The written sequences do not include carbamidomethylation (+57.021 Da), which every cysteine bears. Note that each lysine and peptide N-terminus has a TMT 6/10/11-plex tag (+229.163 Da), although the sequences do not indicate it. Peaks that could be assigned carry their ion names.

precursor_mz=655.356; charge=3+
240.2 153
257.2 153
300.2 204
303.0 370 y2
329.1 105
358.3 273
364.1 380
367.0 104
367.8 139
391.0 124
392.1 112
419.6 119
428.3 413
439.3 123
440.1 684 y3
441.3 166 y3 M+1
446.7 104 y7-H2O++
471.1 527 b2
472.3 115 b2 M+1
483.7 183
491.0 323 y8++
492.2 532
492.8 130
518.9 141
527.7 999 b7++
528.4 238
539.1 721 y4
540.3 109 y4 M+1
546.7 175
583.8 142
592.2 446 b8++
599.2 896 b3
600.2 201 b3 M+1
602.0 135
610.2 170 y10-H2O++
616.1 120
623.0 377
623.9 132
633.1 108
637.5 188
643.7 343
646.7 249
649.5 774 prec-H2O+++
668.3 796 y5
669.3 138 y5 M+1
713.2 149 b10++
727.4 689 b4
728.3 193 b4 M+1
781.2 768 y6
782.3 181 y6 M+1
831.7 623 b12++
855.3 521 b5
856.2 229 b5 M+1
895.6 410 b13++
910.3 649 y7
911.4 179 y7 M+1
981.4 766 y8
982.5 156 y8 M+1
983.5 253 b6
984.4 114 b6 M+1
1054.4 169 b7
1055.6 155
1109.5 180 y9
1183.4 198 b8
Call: QLQQQQAELEVHQR (0.99)
Mods: only the fixed ones | Formula: C80[13C]4H139N26[15N]O27 | Bonds covered: 12 of 13 | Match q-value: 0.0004 | Stretches of unproven order: Q1-L2

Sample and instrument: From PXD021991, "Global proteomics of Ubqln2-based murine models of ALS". Organisms in this study: Homo sapiens and Mus musculus. The sample: material: hippocampus; tmt channels: Ubqln2 knockout and wild type littermates mixed; method: TMT10-plex SPS-MS3, Orbitrap Fusion; fraction: 9. The enzyme used for digestion was trypsin. The method of fragmentation was CID. MS2 resolution: low (0.5 m/z tolerance).